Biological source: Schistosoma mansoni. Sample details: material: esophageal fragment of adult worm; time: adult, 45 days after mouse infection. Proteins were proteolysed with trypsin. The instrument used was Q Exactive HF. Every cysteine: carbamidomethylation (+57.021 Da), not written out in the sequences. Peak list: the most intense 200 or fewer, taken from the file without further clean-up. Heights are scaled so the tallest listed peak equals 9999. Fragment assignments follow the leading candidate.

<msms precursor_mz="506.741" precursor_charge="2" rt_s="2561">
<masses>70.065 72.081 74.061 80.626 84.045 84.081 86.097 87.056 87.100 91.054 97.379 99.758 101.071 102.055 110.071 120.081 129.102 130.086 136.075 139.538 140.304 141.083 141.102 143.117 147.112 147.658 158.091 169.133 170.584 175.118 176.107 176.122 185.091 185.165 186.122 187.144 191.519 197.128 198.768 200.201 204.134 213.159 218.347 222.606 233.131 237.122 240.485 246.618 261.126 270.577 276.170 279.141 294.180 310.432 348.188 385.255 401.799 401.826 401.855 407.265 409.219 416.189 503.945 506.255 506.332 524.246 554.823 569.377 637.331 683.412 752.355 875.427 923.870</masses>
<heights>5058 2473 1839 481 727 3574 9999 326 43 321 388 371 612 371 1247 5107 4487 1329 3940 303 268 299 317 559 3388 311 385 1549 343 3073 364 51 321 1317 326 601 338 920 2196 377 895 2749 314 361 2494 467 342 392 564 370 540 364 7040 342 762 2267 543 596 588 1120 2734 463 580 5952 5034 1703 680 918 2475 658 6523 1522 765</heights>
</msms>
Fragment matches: 175.118 (y1 +R), 409.219 (y3 +YA), 524.246 (y4 +D), 637.331 (y5 +L), 752.355 (y6 +D), 261.126 (b2 +M[Oxidation]L), 158.091 (y1-NH3), 197.128 (b2-CH4SO), 233.131 (a2), 86.097 (imm. L/I), 136.075 (imm. Y), 87.100 (imm. L/I M+1), 176.122 (y1 M+1)
Proposed sequence: M[Oxidation]LDLDYAR
How sure: secure
Other contenders: n/a
Modified residues: oxidation on M1; Formula: C43H69N11O15S; Calculated monoisotopic mass: 1011.4695 Da; Bonds covered: 5 of 7; Protein match: Gamma-soluble NSF attachment protein (A0A3Q0KFW4); Position in protein: 276-283; Taxon: Schistosoma mansoni; Neutral mass: 1011.467 Da; Order not fixed by the main ion series: M1-L2, Y6-A7